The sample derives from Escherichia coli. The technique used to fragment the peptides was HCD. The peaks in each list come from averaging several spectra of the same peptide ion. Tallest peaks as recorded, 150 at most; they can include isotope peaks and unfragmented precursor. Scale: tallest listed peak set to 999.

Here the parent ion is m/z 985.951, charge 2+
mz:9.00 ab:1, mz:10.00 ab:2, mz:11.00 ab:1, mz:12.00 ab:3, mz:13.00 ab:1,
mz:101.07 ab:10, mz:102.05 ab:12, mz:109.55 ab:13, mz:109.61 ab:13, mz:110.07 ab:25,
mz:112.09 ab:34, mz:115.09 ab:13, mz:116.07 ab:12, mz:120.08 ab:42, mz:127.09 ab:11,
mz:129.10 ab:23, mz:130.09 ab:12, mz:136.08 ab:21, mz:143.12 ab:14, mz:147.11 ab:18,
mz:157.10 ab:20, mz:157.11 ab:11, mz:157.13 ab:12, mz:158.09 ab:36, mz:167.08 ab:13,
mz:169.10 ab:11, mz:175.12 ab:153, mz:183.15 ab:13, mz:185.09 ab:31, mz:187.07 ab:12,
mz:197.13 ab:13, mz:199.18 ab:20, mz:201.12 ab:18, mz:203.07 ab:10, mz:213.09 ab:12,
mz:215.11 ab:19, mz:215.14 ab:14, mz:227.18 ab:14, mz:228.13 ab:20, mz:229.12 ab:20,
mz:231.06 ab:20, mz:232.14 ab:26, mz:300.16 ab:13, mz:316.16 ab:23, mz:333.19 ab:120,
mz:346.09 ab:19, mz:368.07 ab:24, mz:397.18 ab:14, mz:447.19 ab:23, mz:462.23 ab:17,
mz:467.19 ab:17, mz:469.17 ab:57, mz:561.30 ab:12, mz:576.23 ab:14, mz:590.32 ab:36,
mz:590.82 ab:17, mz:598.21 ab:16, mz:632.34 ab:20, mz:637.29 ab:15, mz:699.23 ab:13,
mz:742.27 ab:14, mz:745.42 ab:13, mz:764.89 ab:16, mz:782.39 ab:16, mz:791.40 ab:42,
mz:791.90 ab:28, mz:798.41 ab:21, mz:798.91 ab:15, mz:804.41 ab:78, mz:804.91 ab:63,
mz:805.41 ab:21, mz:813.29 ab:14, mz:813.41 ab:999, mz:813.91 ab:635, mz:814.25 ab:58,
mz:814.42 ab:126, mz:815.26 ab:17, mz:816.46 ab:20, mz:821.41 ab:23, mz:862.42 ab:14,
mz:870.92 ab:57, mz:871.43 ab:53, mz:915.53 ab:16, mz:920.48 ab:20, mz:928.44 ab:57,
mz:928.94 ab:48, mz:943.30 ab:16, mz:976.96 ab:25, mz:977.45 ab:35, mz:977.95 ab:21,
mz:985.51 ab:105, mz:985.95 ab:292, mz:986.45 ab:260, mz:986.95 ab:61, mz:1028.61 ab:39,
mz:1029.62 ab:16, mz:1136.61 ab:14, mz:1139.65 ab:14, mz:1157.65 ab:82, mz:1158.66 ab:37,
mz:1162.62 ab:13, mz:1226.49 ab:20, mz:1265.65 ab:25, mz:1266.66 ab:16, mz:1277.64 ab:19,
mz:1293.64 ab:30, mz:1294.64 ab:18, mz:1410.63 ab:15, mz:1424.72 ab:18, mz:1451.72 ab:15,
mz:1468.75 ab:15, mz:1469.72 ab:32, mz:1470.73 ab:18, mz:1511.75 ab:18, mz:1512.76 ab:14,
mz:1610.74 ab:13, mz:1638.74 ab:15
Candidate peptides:
* DDDPSFDELVALAVETGR, carrying a sodium ion in place of a proton (+21.982 Da) at an undetermined site, 99%
Protein match: PTS system mannose-specific EIIAB component (manX, P69797) | Protein positions: 106-123 | Organism: Escherichia coli
Fragment assignments: 175.12 y(1), 232.14 y(2), 333.19 y(3), 462.23 y(4), 561.30 y(5), 632.34 y(6), 745.42 y(7), 816.46 y(8), 915.53 y(9), 1028.61 y(10), 1157.65 y(11), 870.92 y(16)^2, 928.44 y(17)^2, 231.06 b(2), 368.07 b(3), 699.23 b(6), 814.25 b(7), 943.30 b(8), 1226.49 b(11), 1410.63 b(13), 157.11 y(1)-H2O, 158.09 y(1)-NH3, 215.11 y(2)-NH3, 316.16 y(3)-NH3, 1139.65 y(11)-H2O, 862.42 y(16)-NH3^2, 203.07 a(2), 976.96 precursor-H2O^2, 977.45 precursor-NH3^2, 985.95 precursor^2, 300.16 internal AVE, 447.19 internal PSFD, 469.17 internal D(+21.98)PSF, 576.23 internal PSFDE, 102.05 E immonium, 112.09 R-NH3 immonium, 120.08 F immonium, 815.26 b(7) isotope, 871.43 y(16)^2 isotope, 928.94 y(17)^2 isotope, 977.95 precursor-NH3^2 isotope, 986.45 precursor^2 isotope, 986.95 precursor^2 2nd isotope, 1029.62 y(10) isotope, 1158.66 y(11) isotope